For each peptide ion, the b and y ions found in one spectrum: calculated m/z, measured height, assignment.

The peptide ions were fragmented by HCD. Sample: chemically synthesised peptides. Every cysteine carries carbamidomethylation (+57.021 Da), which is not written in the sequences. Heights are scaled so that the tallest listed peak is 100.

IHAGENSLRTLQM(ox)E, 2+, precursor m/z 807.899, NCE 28
148.060 1 y1
251.150 100 b2
295.096 11 y2
322.187 37 b3
355.167 2 b7 2+
379.209 4 b4
423.154 4 y3
508.251 7 b5
536.238 1 y4
540.283 3 b10 2+
596.825 2 b11 2+
622.294 3 b6
637.286 2 y5
660.855 13 b12 2+
682.827 1 y12 2+
709.326 2 b7
734.372 9 b13 2+
751.357 55 y13 2+
793.387 5 y6
822.410 2 b8
906.471 3 y7
978.512 3 b9
993.503 4 y8
1079.559 3 b10
1107.546 9 y9
1192.643 6 b11
1236.589 4 y10
1293.610 26 y11
1320.702 6 b12
1364.647 60 y12

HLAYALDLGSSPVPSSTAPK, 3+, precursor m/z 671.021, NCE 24
147.113 12 y1
243.129 6 b4 2+
244.166 15 y2
251.150 7 b2
335.190 4 b6 2+
344.187 58 y7 2+
392.703 16 b7 2+
442.248 32 y9 2+
449.245 20 b8 2+
477.756 30 b9 2+
485.251 4 b4
485.764 9 y10 2+
521.272 8 b10 2+
556.288 24 b5
614.333 9 y13 2+
669.372 13 b6
671.846 64 y14 2+
687.367 73 y7
784.399 61 b7
786.436 7 y8
798.407 12 b16 2+
883.488 100 y9
897.483 16 b8
954.504 17 b9
970.520 11 y10
1041.536 5 b10
1114.574 14 y12
1128.568 9 b11

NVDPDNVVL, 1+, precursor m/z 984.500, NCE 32
214.119 33 b2
329.146 22 b3
426.198 100 b4
541.225 52 b5
655.268 18 b6
656.361 6 y6
754.337 27 b7
853.405 4 b8